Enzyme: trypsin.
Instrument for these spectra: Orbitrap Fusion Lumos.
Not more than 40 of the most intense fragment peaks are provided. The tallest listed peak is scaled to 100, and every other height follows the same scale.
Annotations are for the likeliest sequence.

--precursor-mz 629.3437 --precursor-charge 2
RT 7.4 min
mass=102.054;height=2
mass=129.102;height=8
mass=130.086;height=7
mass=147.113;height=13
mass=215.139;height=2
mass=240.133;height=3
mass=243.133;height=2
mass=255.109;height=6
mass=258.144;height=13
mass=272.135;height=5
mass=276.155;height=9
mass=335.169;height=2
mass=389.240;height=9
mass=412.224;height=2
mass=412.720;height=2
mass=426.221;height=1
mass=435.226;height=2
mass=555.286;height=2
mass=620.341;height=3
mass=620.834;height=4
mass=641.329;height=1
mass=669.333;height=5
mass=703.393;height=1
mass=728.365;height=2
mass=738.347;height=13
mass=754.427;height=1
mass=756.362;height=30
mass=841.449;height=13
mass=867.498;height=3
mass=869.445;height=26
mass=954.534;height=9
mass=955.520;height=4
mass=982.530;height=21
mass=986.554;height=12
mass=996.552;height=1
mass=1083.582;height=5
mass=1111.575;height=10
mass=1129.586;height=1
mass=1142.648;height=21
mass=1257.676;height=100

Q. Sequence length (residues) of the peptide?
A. It contains 11 residues.

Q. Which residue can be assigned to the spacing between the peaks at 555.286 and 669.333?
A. The step is 114.047; asparagine (N) has residue mass 114.043 and matches it.

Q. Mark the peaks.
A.
mz,ion
102.054,Imm-E
129.102,y1-H2O
130.086,y1-NH3
147.113,y1
215.139,LE-CO internal
243.133,LE internal
255.109,b2-NH3
258.144,y2-H2O
272.135,b2
276.155,y2
335.169,b6++
389.240,y3
426.221,b8-H2O++
435.226,b8++
555.286,b5
620.341,prec-H2O++
620.834,prec-NH3++
669.333,b6
703.393,y6
728.365,a7
738.347,b7-H2O
756.362,b7
841.449,a8
869.445,b8
954.534,a9
982.530,b9
986.554,y9
1083.582,a10
1111.575,b10
1142.648,y10
1257.676,prec

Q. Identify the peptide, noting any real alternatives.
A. DRPSVNSILEK
ID confidence: very high, 99%

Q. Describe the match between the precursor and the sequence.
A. Expected m/z 629.3435; deviation +0.3 ppm.